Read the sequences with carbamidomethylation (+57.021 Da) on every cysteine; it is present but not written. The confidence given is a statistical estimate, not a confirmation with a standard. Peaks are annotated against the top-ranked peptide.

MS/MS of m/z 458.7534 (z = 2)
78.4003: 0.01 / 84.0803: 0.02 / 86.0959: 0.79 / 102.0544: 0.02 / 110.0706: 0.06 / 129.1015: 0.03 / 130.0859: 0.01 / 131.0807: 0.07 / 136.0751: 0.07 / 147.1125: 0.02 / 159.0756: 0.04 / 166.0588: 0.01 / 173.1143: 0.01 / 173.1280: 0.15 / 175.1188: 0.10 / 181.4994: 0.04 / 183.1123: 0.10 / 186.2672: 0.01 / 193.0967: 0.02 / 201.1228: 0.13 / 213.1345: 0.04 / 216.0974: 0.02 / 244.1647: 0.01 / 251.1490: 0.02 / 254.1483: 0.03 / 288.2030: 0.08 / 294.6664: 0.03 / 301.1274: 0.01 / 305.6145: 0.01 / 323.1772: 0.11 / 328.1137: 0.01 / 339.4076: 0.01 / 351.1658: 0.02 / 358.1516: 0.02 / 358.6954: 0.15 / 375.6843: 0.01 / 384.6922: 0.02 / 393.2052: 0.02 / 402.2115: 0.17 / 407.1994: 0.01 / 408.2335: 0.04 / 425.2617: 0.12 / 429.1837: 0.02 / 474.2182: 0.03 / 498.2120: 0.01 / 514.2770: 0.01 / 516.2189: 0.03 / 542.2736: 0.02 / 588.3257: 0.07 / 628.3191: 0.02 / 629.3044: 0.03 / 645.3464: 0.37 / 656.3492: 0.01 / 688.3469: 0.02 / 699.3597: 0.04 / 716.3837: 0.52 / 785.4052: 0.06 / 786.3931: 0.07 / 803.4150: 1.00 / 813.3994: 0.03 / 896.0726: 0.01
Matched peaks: y1 = 175.1188, y2 = 288.2030, y3 = 425.2617, y4 = 588.3257, y4++ = 294.6664, y5 = 645.3464, y5++ = 323.1772, y6 = 716.3837, y6++ = 358.6954, y7 = 803.4150, y7++ = 402.2115, b2 = 201.1228, b6 = 629.3044, y3-NH3 = 408.2335, y5-NH3 = 628.3191, y6-NH3 = 699.3597, y7-H2O = 785.4052, y7-NH3 = 786.3931, y7-H2O++ = 393.2052, b2-H2O = 183.1123, b3-H2O = 254.1483, a2 = 173.1280, a3 = 244.1647, int. SA-CO = 131.0807, int. SA = 159.0756, int. SAG = 216.0974, int. HL = 251.1490, int. YH = 301.1274, int. GYH = 358.1516, imm(L/I) = 86.0959, imm(H) = 110.0706, imm(Y) = 136.0751
First choice: ISAGYHLR
Probability correct: 99%
PTMs: none
Molecular formula: C41H65N13O11
Monoisotopic mass: 915.4926 Da
Precursor mass error: -0.4 ppm
Intensity explained: 90%
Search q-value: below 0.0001
Protein match: Rhoptry neck protein RON5 (RON5, S8ERS3)
Residues: 428-435
Order not fixed by the main ion series: none

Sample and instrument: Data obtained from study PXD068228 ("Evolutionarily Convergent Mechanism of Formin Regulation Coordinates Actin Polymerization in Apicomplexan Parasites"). Sample organism: Toxoplasma gondii ME49. Experimental condition: strain: ME49; extract: in-gel tryptic digest. Enzyme used for proteolysis: trypsin. Spectra were acquired on Orbitrap Eclipse.